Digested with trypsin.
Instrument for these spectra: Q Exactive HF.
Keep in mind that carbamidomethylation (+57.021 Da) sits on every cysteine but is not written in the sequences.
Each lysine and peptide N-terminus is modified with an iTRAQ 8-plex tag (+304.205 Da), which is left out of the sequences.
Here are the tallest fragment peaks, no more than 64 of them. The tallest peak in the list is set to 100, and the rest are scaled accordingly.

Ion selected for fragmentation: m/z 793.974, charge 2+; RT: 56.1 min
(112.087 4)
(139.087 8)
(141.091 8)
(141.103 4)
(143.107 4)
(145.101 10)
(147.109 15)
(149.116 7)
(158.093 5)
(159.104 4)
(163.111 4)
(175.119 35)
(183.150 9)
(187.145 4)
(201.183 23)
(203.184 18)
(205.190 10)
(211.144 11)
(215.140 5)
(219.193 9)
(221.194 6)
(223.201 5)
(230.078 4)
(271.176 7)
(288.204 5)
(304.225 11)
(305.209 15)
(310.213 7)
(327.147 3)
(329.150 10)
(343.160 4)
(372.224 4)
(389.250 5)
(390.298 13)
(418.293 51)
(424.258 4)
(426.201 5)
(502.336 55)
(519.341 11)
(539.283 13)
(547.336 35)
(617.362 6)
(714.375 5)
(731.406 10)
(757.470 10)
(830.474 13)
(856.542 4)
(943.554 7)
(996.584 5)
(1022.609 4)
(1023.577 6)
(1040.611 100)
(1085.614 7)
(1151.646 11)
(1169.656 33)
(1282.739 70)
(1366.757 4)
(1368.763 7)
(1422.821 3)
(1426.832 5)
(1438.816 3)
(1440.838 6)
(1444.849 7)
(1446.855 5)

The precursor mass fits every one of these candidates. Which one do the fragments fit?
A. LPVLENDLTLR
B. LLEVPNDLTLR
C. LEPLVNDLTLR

Choice C (LEPLVNDLTLR). In terms of matched b and y ions, the counts are 10 for A, 10 for B and 15 for C.

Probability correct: 0.99
Peak labels:
175.12 → y1
288.20 → y2
389.25 → y3
502.34 → y4
617.36 → y5
731.41 → y6
830.47 → y7
943.55 → y8
1040.61 → y9
1169.66 → y10
418.29 → b1
547.34 → b2
757.47 → b4
856.54 → b5
1085.61 → b7
158.09 → y1-17
271.18 → y2-17
372.22 → y3-17
714.38 → y6-17
1022.61 → y9-18
1023.58 → y9-17
1151.65 → y10-18
390.30 → a1
519.34 → a2
183.15 → int. PL-28
187.15 → int. LT-28
211.14 → int. PL
215.14 → int. LT
230.08 → int. ND
310.21 → int. PLV
343.16 → int. NDL
424.26 → int. PLVN
539.28 → int. PLVND
112.09 → imm R-17